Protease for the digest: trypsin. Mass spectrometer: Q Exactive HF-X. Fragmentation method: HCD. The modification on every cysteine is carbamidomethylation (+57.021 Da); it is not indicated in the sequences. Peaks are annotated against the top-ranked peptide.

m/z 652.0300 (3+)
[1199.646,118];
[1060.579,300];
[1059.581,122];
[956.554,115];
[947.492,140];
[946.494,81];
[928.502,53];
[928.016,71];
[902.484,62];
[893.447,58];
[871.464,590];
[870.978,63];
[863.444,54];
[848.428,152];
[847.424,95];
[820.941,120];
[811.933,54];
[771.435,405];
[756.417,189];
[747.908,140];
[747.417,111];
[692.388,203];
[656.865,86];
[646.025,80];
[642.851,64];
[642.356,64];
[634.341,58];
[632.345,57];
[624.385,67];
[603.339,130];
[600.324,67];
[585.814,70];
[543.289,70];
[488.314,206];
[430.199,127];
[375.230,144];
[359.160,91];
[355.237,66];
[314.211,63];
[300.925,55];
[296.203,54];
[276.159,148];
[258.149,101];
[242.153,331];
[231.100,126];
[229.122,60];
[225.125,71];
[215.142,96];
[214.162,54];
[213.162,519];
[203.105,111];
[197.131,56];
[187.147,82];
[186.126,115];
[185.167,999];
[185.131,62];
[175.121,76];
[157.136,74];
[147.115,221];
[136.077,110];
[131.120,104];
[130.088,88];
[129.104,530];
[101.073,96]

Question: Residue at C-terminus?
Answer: Residue: lysine (K).

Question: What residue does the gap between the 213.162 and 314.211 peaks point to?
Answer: The gap amounts to 101.049; the matching residue is threonine (T) at residue mass 101.048.

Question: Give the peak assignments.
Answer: 147.115: y1 +K, 276.159: y2 +E, 375.230: y3 +V, 488.314: y4 +I, 603.339: y5 +N[+0.9840], 771.435: y7 +PA, 956.554: y9 +GK, 1199.646: y11 +NE, 600.324: y11++, 656.865: y12++ +L, 692.388: y13++ +A, 756.417: y14++ +Q, 820.941: y15++ +E, 871.464: y16++ +T, 213.162: b2 +VL, 314.211: b3 +T, 642.356: b6 +EQA, 129.104: y1-H2O, 130.088: y1-NH3, 258.149: y2-H2O, 747.417: y14-H2O++, 747.908: y14-NH3++, 811.933: y15-H2O++, 296.203: b3-H2O, 632.345: b12-NH3++, 185.167: a2, 646.025: p-H2O+++, 157.136: AL-CO internal, 185.131: AL internal, 186.126: GK internal, 187.147: LT-CO internal, 197.131: LT-H2O internal, 203.105: TE-CO internal, 215.142: LT internal, 229.122: N[+0.9840]I internal, 231.100: TE internal, 359.160: TEQ internal, 430.199: TEQA internal, 101.073: imm Q

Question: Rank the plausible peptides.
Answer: VLTEQALNEGKPAN[+0.9840]IVEK - very strong, 99%

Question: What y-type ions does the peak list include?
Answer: y1, y2, y3, y4, y5, y7, y9, y11, y12, y13, y14, y15 and y16.

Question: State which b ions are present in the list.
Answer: b2, b3 and b6.

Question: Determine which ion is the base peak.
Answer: That peak, m/z 185.167, is a2: the first 2 residues (VL), charge 1+, minus CO.